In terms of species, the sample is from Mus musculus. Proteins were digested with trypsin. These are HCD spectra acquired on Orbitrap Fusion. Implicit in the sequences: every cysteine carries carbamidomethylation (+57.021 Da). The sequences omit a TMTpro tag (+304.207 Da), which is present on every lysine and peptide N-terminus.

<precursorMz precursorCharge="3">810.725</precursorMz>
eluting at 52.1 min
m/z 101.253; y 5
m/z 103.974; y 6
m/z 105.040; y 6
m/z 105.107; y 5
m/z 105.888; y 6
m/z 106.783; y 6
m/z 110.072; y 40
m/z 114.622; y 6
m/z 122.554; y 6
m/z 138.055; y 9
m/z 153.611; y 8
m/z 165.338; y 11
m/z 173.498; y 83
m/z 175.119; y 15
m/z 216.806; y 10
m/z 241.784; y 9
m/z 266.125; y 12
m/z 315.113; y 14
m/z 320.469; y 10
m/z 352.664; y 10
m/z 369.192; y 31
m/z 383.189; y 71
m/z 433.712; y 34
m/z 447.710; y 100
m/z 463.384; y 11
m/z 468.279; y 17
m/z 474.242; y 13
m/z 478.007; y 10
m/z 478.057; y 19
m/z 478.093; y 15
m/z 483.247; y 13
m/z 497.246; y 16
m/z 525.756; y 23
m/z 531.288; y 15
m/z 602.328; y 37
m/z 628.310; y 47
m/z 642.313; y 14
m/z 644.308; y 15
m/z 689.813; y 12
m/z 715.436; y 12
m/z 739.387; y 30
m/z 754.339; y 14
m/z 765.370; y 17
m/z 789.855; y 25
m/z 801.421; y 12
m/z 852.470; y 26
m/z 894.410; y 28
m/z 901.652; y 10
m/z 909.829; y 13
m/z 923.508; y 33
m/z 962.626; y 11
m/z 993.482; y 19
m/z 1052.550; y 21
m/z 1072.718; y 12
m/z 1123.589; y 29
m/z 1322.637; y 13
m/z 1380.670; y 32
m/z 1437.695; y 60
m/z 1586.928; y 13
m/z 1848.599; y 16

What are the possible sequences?
YCHEVGPCAEALHAQVER 99%

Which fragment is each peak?
* 175.119 = y1
* 531.288 = y4
* 602.328 = y5
* 739.387 = y6
* 852.470 = y7
* 923.508 = y8
* 1052.550 = y9
* 1123.589 = y10
* 642.313 = y11^2
* 1380.670 = y12
* 1437.695 = y13
* 468.279 = b1
* 628.310 = b2
* 765.370 = b3
* 383.189 = b3^2
* 894.410 = b4
* 447.710 = b4^2
* 993.482 = b5
* 497.246 = b5^2
* 525.756 = b6^2
* 689.813 = b9^2
* 754.339 = b10^2
* 789.855 = b11^2
* 315.113 = GPC internal
* 110.072 = imm(H)